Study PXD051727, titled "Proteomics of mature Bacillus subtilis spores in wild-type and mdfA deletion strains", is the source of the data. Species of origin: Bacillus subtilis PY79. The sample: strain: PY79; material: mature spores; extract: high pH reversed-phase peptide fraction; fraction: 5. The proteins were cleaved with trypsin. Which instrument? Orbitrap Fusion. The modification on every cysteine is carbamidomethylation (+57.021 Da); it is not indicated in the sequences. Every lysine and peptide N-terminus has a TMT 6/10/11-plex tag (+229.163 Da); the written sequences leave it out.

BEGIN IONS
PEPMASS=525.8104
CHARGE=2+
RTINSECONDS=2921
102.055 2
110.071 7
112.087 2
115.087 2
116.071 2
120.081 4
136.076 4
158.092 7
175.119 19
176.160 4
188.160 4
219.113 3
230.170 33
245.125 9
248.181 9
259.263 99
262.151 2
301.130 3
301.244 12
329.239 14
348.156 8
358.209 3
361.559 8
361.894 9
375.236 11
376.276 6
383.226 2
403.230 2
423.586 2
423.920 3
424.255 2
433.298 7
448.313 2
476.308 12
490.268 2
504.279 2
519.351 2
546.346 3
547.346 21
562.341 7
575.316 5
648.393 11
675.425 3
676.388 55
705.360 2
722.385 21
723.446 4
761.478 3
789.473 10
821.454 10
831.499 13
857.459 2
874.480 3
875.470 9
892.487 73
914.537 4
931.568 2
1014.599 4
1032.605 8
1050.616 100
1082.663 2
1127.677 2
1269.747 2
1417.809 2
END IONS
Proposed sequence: VFAEISR
Assignment confidence: 99%
Mods: only the fixed ones
Precursor mass error: -0.9 ppm
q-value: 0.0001
Source protein: Glutamate-1-semialdehyde 2,1-aminomutase (hemL, P30949)
Taxon: Bacillus subtilis
Measured neutral mass: 1049.606 Da
Stretches of unproven order: none
Fragment assignments: 1050.616 [precursor] | 676.388 [b_4] | 230.170 [intact tag] | 547.346 [b_3] | 722.385 [y_6] | 175.119 [y_1] | 329.239 [b_1] | 476.308 [b_2] | 301.244 [a_1] | 375.236 [y_3] | 648.393 [a_4] | 789.473 [b_5] | 245.125 [y_2-NH3] | 348.156 [internal FAE] | 158.092 [y_1-NH3] | 575.316 [y_5] | 120.081 [F immonium] | 761.478 [a_5] | 358.209 [y_3-NH3] | 262.151 [y_2] | 102.055 [E immonium] | 112.087 [R-NH3 immonium] | 519.351 [a_3] | 705.360 [y_6-NH3] | 504.279 [y_4] | 448.313 [a_2]